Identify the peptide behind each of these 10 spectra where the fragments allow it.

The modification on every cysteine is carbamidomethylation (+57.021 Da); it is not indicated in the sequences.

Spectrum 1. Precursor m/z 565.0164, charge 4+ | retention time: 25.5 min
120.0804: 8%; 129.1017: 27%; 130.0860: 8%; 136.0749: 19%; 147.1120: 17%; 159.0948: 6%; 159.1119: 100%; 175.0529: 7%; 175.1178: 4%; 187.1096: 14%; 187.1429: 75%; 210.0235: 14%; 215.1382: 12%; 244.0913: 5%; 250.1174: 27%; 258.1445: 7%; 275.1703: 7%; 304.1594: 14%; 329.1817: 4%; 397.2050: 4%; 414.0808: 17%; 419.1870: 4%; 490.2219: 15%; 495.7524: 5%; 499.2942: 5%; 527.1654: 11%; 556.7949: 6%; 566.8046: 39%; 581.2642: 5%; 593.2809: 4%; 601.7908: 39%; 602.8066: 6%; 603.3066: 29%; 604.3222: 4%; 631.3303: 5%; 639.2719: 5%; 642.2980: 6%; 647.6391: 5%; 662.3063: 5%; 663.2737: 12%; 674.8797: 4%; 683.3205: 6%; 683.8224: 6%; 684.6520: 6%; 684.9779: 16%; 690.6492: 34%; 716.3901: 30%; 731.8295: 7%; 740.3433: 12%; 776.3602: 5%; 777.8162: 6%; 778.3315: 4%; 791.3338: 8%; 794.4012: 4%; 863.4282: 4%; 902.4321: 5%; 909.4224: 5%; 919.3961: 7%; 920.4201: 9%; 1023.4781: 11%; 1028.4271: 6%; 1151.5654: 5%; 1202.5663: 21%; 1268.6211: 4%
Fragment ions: no ion series assigned
First choice: unidentified

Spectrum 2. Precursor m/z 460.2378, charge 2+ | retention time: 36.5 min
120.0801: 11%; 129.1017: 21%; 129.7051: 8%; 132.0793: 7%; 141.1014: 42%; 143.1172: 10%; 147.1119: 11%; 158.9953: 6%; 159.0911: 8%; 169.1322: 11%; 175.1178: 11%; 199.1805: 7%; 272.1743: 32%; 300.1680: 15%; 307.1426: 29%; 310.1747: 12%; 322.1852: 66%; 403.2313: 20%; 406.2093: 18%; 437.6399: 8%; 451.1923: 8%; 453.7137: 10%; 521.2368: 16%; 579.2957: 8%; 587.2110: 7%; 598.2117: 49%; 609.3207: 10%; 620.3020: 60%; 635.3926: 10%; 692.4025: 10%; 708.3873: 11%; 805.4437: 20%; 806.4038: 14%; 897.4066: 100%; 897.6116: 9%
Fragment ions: 147.1119 [y1], 307.1426 [y2], 406.2093 [y3], 521.2368 [y4], 620.3020 [y5], 300.1680 [b2], 129.1017 [y1-H2O], 272.1743 [a2], 159.0911 [imm. W]
First choice: LWVDVCK
Posterior probability: 0.95

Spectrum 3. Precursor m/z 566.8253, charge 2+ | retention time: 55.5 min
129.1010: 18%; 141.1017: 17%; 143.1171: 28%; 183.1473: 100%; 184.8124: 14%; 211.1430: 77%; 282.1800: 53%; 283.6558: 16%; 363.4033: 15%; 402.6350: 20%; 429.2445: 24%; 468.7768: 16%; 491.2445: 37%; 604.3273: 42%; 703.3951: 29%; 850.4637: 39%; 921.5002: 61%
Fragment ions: no ion series assigned
First choice: unassigned

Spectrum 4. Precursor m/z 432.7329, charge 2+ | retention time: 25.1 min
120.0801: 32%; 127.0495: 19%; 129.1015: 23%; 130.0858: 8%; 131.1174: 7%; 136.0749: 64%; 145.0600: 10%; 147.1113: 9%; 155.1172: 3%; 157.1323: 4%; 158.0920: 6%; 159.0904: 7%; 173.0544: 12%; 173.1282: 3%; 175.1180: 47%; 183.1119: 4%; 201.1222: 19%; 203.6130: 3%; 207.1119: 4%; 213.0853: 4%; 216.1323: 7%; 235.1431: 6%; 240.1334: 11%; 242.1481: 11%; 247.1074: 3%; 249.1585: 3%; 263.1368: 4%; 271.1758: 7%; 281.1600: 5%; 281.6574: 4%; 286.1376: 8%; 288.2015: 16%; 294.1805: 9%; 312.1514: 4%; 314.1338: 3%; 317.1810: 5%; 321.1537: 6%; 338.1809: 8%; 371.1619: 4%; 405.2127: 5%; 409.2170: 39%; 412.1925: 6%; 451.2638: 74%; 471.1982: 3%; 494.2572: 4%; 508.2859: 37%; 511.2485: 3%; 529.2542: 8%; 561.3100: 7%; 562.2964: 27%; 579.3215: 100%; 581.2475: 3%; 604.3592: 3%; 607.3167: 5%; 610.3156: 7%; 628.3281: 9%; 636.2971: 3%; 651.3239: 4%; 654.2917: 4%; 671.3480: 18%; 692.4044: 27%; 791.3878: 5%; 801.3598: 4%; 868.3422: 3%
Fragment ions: 175.1180 [y1], 288.2015 [y2], 451.2638 [y3], 579.3215 [y4], 692.4044 [y5], 173.0544 [b2], 286.1376 [b3], 158.0920 [y1-NH3], 271.1758 [y2-NH3], 561.3100 [y4-H2O], 562.2964 [y4-NH3], 145.0600 [a2], 242.1481 [IQ internal], 405.2127 [IQY internal], 136.0749 [imm. Y]
First choice: GDIQYLR
Posterior probability: 0.90

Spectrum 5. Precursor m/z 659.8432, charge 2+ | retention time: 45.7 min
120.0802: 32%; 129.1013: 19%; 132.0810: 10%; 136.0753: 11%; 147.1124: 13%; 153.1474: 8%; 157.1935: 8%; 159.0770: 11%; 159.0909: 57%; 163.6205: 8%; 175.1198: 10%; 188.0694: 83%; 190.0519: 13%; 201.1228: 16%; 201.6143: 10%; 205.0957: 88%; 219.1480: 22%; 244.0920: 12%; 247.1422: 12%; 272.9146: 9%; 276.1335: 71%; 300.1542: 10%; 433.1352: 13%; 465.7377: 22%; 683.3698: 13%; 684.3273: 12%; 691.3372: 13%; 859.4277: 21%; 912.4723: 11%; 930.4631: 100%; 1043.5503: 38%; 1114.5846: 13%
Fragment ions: no ion series assigned
First choice: not identified

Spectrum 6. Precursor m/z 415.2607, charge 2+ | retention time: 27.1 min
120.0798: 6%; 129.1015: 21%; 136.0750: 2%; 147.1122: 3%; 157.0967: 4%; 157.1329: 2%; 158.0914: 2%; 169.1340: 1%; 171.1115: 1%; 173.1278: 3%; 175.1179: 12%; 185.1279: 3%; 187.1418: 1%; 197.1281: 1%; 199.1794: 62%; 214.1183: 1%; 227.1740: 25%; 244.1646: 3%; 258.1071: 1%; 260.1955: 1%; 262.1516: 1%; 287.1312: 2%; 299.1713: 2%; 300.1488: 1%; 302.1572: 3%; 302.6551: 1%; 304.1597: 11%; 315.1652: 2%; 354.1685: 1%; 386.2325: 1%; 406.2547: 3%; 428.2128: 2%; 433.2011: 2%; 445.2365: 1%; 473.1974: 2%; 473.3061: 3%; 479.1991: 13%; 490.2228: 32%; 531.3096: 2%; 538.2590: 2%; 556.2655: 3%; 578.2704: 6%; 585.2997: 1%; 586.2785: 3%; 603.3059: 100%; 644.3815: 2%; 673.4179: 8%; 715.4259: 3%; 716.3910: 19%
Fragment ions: 147.1122 [y1], 260.1955 [y2], 473.3061 [y4], 673.4179 [y6], 157.0967 [b2], 129.1015 [a2], 406.2547 [p-H2O^2]
First choice: GVTVNVIK
Posterior probability: 0.45

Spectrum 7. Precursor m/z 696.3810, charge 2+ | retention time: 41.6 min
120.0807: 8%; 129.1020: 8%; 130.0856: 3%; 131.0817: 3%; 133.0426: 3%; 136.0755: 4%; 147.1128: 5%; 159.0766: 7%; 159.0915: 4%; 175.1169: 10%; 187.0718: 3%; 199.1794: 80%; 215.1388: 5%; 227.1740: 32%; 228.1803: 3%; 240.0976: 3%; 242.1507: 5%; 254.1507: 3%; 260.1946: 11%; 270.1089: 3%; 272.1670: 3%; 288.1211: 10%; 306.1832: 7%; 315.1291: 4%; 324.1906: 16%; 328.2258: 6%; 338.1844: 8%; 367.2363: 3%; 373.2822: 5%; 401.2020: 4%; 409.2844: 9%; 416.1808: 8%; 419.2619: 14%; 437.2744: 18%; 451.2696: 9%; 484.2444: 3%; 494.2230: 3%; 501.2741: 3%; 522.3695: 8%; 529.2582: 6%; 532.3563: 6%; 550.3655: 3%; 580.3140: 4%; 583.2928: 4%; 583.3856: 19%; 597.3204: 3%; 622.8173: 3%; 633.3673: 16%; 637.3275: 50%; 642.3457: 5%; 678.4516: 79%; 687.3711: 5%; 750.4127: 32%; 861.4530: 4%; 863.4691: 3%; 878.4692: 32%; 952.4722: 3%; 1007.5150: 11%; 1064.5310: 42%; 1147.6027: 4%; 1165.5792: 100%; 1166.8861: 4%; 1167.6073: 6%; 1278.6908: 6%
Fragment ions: 147.1128 [y1], 260.1946 [y2], 1064.5310 [y9], 1165.5792 [y10], 583.2928 [y10^2], 227.1740 [b2], 328.2258 [b3], 129.1020 [y1-H2O], 130.0856 [y1-NH3], 199.1794 [a2], 687.3711 [p-H2O^2], 133.0426 [imm. C(cam)]
First choice: LITCGVSMNRLK
Posterior probability: 0.25

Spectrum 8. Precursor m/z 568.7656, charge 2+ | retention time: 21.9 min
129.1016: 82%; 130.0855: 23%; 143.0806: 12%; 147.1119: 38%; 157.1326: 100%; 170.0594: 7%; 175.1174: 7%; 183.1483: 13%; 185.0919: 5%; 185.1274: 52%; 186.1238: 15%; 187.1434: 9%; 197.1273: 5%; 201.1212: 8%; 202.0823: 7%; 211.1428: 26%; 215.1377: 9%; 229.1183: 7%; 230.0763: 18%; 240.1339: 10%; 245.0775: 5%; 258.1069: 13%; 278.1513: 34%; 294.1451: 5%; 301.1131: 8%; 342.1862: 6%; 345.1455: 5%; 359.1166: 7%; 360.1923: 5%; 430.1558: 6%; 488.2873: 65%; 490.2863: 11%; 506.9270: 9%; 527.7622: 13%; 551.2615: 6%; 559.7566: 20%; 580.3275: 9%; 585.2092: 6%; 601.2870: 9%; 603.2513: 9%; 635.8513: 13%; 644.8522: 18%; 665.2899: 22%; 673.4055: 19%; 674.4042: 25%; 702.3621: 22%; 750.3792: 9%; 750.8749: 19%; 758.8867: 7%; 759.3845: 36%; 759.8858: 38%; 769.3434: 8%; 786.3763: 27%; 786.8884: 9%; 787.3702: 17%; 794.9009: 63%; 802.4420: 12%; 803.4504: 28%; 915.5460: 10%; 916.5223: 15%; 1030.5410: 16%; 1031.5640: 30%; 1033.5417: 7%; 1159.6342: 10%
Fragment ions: no ion series assigned
First choice: unidentified

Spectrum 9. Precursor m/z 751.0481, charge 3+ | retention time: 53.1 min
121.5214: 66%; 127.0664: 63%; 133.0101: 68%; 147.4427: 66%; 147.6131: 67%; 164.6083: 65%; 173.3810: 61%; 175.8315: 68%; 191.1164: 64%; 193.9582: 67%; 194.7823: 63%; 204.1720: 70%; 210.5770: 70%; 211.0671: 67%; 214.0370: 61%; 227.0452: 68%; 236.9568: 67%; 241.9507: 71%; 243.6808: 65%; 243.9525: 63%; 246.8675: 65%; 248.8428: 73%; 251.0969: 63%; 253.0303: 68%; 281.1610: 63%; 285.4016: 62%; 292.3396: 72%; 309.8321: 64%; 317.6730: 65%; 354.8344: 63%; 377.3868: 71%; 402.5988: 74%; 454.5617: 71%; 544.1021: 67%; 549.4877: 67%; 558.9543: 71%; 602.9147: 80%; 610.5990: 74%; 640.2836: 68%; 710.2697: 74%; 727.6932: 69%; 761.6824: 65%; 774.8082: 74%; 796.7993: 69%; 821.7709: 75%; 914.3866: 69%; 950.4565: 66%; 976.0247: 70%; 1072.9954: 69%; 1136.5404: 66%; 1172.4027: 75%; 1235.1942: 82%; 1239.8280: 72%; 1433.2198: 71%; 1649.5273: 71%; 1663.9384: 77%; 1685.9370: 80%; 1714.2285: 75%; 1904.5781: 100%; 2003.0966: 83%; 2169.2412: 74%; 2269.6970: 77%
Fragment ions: no ion series assigned
First choice: not identified

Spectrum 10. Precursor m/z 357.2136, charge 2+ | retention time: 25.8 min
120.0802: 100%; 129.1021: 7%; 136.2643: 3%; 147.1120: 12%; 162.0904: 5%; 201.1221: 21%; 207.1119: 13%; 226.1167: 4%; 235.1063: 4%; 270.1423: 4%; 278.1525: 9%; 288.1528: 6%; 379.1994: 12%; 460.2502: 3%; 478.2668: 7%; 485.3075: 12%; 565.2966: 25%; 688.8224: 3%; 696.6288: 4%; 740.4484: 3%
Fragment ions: no ion series assigned
First choice: no reliable match

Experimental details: The sample under study is from Caenorhabditis elegans. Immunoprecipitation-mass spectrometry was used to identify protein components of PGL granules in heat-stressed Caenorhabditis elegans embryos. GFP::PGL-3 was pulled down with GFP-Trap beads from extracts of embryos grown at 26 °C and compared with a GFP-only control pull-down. Sample conditions: material: embryos; treatment: heat stress (26 °C); extract: GFP-Trap immunoprecipitation. Cleavage enzyme: trypsin. The mass spectrometer used was Orbitrap Exploris 480, with HCD as the fragmentation method.